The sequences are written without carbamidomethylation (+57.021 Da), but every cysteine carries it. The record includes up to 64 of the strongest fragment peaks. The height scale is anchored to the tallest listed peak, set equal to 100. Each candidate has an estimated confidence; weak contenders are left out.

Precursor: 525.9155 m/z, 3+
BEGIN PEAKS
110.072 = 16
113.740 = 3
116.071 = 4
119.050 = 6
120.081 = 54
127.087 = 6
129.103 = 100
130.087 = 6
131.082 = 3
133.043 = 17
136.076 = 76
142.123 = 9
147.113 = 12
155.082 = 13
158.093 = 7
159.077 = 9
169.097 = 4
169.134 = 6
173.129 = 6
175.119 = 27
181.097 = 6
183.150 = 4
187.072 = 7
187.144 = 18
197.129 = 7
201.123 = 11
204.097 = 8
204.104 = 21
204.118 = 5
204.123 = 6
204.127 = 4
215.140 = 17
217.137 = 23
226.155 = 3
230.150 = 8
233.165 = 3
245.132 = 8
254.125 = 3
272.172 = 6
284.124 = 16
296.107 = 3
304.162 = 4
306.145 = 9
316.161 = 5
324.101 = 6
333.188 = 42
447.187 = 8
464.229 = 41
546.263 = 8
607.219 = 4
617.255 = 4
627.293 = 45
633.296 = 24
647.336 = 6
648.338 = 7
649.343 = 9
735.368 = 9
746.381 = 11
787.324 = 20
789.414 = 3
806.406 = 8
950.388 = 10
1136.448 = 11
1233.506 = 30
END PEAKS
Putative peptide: ITKPGEYCYMGTR (0.99)
Mods: only the fixed ones
Elemental formula: C68H106N18O21S2
Calculated monoisotopic mass: 1574.7221 Da
Precursor mass error: +1.6 ppm
Explained intensity: 52%
Bond coverage: 9 of 12
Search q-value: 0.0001
Precursor neutral mass: 1574.725 Da
Order not shown by the fragments: I1-T2, G5-E6, G11-T12
Fragment matches: internal-PG-28 (127.09); internal-GT-28 (131.08); imm. C(cam) (133.04); imm. Y (136.08); internal-PG (155.08); y1-17 (158.09); internal-GT (159.08); y1 (175.12); internal-GE (187.07); a2 (187.14); b2-18 (197.13); b2 (215.14); internal-KP (226.16); internal-TK (230.15); internal-PGE (284.12); internal-YC-28 (296.11); y3-17 (316.16); internal-YC (324.10); y3 (333.19); internal-PGEY (447.19); y4 (464.23); internal-PGEYC (607.22); y10^2+ (617.26); y5 (627.29); y6 (787.32); b7 (789.41); y7 (950.39); y9 (1136.45); y10 (1233.51)

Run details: Proteins were digested with trypsin. Recorded on Q Exactive.